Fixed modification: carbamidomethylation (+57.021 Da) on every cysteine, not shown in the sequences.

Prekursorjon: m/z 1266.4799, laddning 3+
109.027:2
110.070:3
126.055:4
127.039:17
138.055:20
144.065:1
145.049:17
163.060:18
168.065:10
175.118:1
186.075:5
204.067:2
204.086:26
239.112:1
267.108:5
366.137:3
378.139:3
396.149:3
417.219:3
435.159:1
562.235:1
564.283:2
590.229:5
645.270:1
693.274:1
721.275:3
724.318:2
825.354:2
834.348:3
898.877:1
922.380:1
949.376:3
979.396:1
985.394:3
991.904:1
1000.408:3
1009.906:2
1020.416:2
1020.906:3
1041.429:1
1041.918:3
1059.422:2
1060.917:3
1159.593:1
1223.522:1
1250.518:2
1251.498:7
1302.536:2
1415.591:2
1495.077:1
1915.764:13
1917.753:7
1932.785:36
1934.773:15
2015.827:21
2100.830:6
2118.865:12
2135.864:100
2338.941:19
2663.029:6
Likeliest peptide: HEEGHMLN(+1864.63)CTCFGQGR
Estimated probability: 90%
Other possibilities: none
Theoretical neutral mass: 3796.4167 Da
Precursor error: +0.3 ppm
Intensity explained: 60%
Bonds covered: 11 of 15
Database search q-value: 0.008
Observed mass: 3796.418 Da
Assigned peaks:
mz,ion
110.070,immonium H
138.055,HexNAc fragment
144.065,HexNAc fragment
168.065,HexNAc-2H2O
175.118,y1
186.075,HexNAc-H2O
204.086,HexNAc
239.112,a2
267.108,b2
366.137,HexHexNAc
378.139,b3-H2O
396.149,b3
417.219,y4
435.159,b4-H2O
562.235,a5
564.283,y5
590.229,b5
693.274,a6
721.275,b6
724.318,y6
825.354,y7
834.348,b7
985.394,y8
1932.785,Y0
2135.864,Y1
2338.941,Y2
2663.029,Y4

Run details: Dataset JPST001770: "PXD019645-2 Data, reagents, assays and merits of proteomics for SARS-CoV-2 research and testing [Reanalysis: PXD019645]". Protein cleavage by trypsin. Instrument = Orbitrap Fusion Lumos.